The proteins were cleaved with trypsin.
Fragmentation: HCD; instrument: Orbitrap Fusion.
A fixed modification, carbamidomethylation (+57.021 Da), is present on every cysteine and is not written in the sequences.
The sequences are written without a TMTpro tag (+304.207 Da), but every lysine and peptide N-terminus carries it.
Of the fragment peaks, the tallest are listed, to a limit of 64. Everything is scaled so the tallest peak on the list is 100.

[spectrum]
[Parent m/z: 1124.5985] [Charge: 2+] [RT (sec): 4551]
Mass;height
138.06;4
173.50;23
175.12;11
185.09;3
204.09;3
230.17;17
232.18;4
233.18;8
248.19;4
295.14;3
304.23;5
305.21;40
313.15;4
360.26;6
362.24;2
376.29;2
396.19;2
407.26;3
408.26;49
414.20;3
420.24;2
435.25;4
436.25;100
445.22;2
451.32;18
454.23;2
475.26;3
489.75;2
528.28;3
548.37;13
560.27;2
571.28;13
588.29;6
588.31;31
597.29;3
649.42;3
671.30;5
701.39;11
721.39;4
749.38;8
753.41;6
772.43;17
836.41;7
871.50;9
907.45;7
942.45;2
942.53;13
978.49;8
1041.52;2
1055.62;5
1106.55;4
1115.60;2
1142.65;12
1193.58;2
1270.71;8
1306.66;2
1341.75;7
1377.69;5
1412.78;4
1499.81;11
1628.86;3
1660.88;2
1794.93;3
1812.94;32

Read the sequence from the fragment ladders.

The precursor ion at m/z 1124.5985 carries charge 2+, so its neutral mass is 2247.182 Da.

Reading from the C-terminal end, the y series starts at water plus a proton (19.018):
y1 175.12: +156.10 = R
y? 588.31: +413.19 = an unresolved gap
y? 701.39: +113.08 = L/I
y? 772.43: +71.04 = A
y? 871.50: +99.07 = V
y? 942.53: +71.03 = A
y? 1055.62: +113.09 = L/I
y? 1142.65: +87.03 = S
y? 1270.71: +128.06 = Q
y? 1341.75: +71.04 = A
y? 1412.78: +71.03 = A
y? 1499.81: +87.03 = S
y? 1628.86: +129.05 = E
y? 1812.94: +184.08 = a gap (could be P + S, in either order)
Intact peptide (MH+) less the final y ion: 435.25 = M with the terminal +304.21

b series, reading in from the N-terminus, initial value a proton (1.007):
b1 436.25: +435.24 = M with the terminal +304.21
b? 749.38: +313.13 = an unresolved gap
b? 836.41: +87.03 = S
b? 907.45: +71.04 = A
b? 978.49: +71.04 = A
b? 1106.55: +128.06 = Q
b? 1193.58: +87.03 = S
b? 1306.66: +113.08 = L/I
b? 1377.69: +71.03 = A
b? 1660.88: +283.19 = an unresolved gap

What the steps support is M(184.08 Da)ESAAQSLAVAL(413.19 Da)R; they leave the rest open. L = Leu or Ile.

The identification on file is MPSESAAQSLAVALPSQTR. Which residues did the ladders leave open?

Gap 184.08 -> PS (184.085)
Gap 413.19 -> PSQT (413.191)
Total: 2247.185 Da calculated, 2247.182 Da from the precursor.

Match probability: 0.99
Fragment matches:
175.12 → y1
588.31 → y5
701.39 → y6
772.43 → y7
871.50 → y8
942.53 → y9
1055.62 → y10
1142.65 → y11
1270.71 → y12
1341.75 → y13
1412.78 → y14
1499.81 → y15
1628.86 → y16
1812.94 → y18
436.25 → b1
749.38 → b4
836.41 → b5
907.45 → b6
978.49 → b7
1106.55 → b8
1193.58 → b9
1306.66 → b10
1377.69 → b11
1660.88 → b14
571.28 → y5-NH3
1794.93 → y18-H2O
408.26 → a1
721.39 → a4
1115.60 → parent-H2O++
185.09 → int(PS)
295.14 → int(PSQ-H2O)
313.15 → int(PSQ)
414.20 → int(PSQT)
305.21 → cleaved tag